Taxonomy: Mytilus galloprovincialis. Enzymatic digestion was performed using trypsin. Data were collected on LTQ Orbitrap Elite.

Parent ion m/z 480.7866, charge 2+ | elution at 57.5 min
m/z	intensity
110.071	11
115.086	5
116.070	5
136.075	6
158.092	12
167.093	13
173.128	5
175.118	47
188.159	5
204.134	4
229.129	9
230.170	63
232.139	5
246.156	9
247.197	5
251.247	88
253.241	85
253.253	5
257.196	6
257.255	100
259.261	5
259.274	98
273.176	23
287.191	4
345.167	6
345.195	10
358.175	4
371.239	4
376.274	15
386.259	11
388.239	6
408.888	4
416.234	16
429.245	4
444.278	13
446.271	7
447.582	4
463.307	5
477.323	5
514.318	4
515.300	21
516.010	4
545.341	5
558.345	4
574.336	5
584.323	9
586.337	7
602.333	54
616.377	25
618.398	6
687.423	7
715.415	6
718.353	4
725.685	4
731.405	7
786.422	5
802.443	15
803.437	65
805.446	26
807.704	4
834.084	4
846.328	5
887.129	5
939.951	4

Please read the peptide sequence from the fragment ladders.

Taking the precursor at m/z 480.7866 with its charge of 2+, we get a neutral mass of 959.559 Da.

In the y series, reading runs from the C-terminus and begins at water plus a proton (19.018):
y1 175.118: +156.100 = R
y2 246.156: +71.038 = A
y4 446.271: +200.115 = possibly L/I + S, or T + V
y5 545.341: +99.070 = V
y6 616.377: +71.036 = A
End of the y ladder to MH+: 344.19 = D with the terminal +229.16

The b-ion series, read from the N-terminus, with a start of 1.007 (one proton):
b1 345.195: +344.188 = D with the terminal +229.16
b2 416.234: +71.039 = A
b3 515.300: +99.066 = V
b4 602.333: +87.033 = S
b5 715.415: +113.082 = L/I
The gap from the last b ion to the whole peptide (MH+, less water) is 227.14, which corresponds to possibly A + R, or L/I + N, or Q + V

The peptide matched here is [+229.1629]-DAVSIAR; its mass is calculated as 959.560 Da. The masses do not tell L from I, so that choice is not read from the ladders.

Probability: 99%
Fragment assignments:
* 175.118 = y1
* 246.156 = y2
* 446.271 = y4
* 545.341 = y5
* 273.176 = y5++
* 616.377 = y6
* 345.195 = b1
* 416.234 = b2
* 515.300 = b3
* 602.333 = b4
* 715.415 = b5
* 158.092 = y1-NH3
* 229.129 = y2-NH3
* 429.245 = y4-NH3
* 584.323 = b4-H2O
* 388.239 = a2
* 574.336 = a4
* 687.423 = a5
* 230.170 = cleaved tag